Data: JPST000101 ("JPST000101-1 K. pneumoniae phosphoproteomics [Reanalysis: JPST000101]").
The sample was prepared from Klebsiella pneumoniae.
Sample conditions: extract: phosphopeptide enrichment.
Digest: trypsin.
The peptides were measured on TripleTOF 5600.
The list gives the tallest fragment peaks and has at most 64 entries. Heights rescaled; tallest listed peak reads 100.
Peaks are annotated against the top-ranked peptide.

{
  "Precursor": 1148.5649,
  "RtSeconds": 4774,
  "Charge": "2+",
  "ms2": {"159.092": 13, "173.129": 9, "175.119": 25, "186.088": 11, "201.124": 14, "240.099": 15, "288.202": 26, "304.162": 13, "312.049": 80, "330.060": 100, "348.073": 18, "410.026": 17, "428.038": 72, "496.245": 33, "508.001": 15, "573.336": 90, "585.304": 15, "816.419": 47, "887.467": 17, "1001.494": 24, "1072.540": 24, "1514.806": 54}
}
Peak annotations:
- y1 +R, 175.119
- y2 +I, 288.202
- y5 +GVE, 573.336
- y8 +GAD, 816.419
- y9 +A, 887.467
- y10 +N, 1001.494
- y11 +A, 1072.540
- b2 +SL, 201.124
- b7, 585.304
- y15-H3PO4, 1514.806
- b6-H2O, 496.245
- a2, 173.129
- internal GQ, 186.088
Interpretation: SLGGQAAVLS[Phospho]FIANAGADGVEIR
Conf.: probable, 90%
Modified residues: phosphorylation on S10
Elemental formula: C96H159N28O35P
Calculated monoisotopic mass: 2295.1260 Da
Error: -4.7 ppm
Bonds covered: 9 of 22
Protein: Epimerase KguE (FME62_17100, A0A330X1B2)
Measured neutral mass: 2295.115 Da